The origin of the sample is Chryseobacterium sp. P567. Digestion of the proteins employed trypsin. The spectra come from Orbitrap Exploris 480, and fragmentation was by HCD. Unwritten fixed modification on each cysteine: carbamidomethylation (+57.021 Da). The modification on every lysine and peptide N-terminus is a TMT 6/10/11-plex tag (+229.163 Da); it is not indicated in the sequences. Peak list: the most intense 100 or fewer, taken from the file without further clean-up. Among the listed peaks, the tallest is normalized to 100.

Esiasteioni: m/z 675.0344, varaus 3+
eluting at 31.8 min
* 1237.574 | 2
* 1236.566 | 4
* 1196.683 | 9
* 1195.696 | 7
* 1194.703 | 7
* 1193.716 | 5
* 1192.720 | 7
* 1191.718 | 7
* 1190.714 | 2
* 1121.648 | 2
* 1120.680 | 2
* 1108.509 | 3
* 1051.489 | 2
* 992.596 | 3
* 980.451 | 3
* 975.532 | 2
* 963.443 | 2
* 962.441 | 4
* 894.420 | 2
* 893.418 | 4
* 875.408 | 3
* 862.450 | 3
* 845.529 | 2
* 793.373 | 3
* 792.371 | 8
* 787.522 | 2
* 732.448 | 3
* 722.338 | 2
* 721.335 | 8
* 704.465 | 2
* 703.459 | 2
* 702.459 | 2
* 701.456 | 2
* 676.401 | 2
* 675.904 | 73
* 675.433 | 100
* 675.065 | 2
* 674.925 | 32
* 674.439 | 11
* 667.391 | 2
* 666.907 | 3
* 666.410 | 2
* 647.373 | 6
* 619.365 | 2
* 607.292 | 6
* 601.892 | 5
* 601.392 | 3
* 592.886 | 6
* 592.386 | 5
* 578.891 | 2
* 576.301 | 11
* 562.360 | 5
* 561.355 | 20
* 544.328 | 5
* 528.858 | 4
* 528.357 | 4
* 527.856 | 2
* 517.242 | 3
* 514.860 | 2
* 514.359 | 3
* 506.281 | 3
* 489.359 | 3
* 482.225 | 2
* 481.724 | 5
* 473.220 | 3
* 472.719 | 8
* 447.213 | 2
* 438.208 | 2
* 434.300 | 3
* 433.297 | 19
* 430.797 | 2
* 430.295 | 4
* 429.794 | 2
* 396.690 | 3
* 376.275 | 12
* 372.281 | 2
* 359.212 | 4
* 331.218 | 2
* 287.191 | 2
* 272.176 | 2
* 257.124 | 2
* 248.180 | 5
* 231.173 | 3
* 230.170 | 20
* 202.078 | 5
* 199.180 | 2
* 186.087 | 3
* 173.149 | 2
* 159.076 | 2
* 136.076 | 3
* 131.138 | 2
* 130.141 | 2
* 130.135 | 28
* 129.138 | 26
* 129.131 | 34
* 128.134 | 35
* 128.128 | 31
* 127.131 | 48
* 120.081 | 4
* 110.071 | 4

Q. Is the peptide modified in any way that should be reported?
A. Yes, modified as follows: deamidation on N3.

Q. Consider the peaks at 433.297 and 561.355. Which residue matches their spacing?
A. The residue mass of glutamine (Q) is 128.059, which matches the gap of 128.058.

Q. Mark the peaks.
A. y1 +K at 376.275, y2 +G at 433.297, y3 +Q at 561.355, y5 +LI at 787.522, b3 +DFN(deam) at 607.292, b5 +GG at 721.335, b6 +A at 792.371, b7 +T at 893.418, b8 +S at 980.451, b9 +A at 1051.489, b10 +G at 1108.509, b11 +Q at 1236.566, y3-NH3 at 544.328, b7-H2O at 875.408, b8-H2O at 962.441, int. GGA at 186.087, int. AGQ at 257.124, immonium F at 120.081, whole tag at 230.170, reporter ion at 127.131, reporter ion at 128.128, reporter ion at 128.134, reporter ion at 129.131, reporter ion at 129.138, reporter ion at 130.135, reporter ion at 130.141, reporter ion at 131.138, whole tag iso1 at 231.173, y2 iso1 at 434.300, y3 iso1 at 562.360, b5 iso1 at 722.338, b6 iso1 at 793.373, b7 iso1 at 894.420, b8-H2O iso1 at 963.443, b11 iso1 at 1237.574

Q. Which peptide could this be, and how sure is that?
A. DFN(deam)GGATSAGQLIQGK
How sure: 0.99

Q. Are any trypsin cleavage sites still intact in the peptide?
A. None present.